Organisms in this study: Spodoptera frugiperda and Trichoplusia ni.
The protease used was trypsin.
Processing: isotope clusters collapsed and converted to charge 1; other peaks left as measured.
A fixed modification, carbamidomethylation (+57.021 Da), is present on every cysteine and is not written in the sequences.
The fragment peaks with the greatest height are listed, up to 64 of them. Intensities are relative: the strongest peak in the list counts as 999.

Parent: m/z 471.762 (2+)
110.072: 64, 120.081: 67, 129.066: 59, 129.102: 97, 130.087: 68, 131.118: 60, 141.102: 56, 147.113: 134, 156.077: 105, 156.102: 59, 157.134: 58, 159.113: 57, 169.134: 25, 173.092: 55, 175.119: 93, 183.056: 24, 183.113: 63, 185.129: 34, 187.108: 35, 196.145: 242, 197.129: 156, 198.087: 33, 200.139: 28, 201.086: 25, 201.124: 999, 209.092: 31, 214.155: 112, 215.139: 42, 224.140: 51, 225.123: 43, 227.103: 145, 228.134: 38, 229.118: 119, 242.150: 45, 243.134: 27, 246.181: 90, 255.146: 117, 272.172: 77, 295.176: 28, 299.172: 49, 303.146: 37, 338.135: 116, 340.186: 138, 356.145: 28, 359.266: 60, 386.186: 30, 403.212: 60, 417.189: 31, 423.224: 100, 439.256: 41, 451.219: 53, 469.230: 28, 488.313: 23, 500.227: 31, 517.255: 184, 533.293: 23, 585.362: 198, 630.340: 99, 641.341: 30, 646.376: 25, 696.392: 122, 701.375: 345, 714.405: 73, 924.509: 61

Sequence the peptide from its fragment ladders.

The precursor m/z of 471.762 at charge 2+ translates to a neutral mass of 941.509 Da.

From a start of water plus a proton (19.018), the y ions read from the C-terminal end:
y1 175.119: +156.101 = R
y2 272.172: +97.053 = P
y3 403.212: +131.040 = M
y4 517.255: +114.043 = N
y5 630.340: +113.085 = L/I
y6 701.375: +71.035 = A
From the final y ion to the full peptide (MH+): 241.14 = a gap consistent with L/I + Q

These singly charged ions give only part of the sequence: <241.14>ALNMPR. L is written for L/I.

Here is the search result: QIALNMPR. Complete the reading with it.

QI accounts for the 241.14 gap (calc. 241.143).
Its calculated mass is 941.512 Da, and the precursor gives 941.509.

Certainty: very high, 99%
Assigned peaks: 175.119: y1 | 214.155: a2 | 224.140: b2-H2O | 225.123: b2-NH3 | 242.150: b2 | 255.146: y2-NH3 | 272.172: y2 | 295.176: b3-H2O | 299.172: internal ALN | 386.186: y3-NH3 | 403.212: y3 | 500.227: y4-NH3 | 517.255: y4 | 630.340: y5 | 701.375: y6